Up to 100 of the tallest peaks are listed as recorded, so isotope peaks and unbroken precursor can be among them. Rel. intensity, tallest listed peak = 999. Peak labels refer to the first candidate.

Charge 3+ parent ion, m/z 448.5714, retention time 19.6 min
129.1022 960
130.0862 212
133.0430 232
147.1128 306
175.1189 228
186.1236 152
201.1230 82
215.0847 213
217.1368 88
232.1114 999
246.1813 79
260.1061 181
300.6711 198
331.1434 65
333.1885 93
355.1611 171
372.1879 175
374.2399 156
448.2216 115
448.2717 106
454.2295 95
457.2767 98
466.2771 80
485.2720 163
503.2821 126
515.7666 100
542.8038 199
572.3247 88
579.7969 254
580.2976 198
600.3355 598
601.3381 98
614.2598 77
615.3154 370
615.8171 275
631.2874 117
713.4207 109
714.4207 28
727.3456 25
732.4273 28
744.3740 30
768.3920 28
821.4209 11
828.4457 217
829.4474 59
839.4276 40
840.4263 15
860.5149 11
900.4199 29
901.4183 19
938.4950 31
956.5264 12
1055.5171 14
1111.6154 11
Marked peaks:
147.1128 → y1 +K
246.1813 → y2 +V
374.2399 → y4 +GA
503.2821 → y5 +E
600.3355 → y6 +P
300.6711 → y6 2+
713.4207 → y7 +L
828.4457 → y8 +D
542.8038 → y11 2+ +AGK
260.1061 → b2 +C[Carbamidomethyl]V
331.1434 → b3 +A
631.2874 → b6 +GKD
744.3740 → b7 +L
129.1022 → y1-H2O
130.0862 → y1-NH3
485.2720 → y5-H2O
614.2598 → b6-NH3
727.3456 → b7-NH3
133.0430 → a1
232.1114 → a2
186.1236 → internal GK
355.1611 → internal PEGA
372.1879 → internal AGKD
454.2295 → internal PEGAV
601.3381 → y6 13C
714.4207 → y7 13C
829.4474 → y8 13C
Suggested sequence: C[Carbamidomethyl]VAGKDLPEGAVK (0.99)
Modified residues: carbamidomethylation on C1 | Molecular formula: C57H98N16O19S | Precursor error: +0.7 ppm | Bond coverage: 9 of 12 | From protein: Stalled ribosome sensor GCN1 (GCN1, Q92616) | Taxon: Homo sapiens

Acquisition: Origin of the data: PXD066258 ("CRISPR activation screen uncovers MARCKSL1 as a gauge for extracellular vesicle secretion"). The analysed material came from Homo sapiens. Cleaved with trypsin. Fragmentation was carried out by HCD.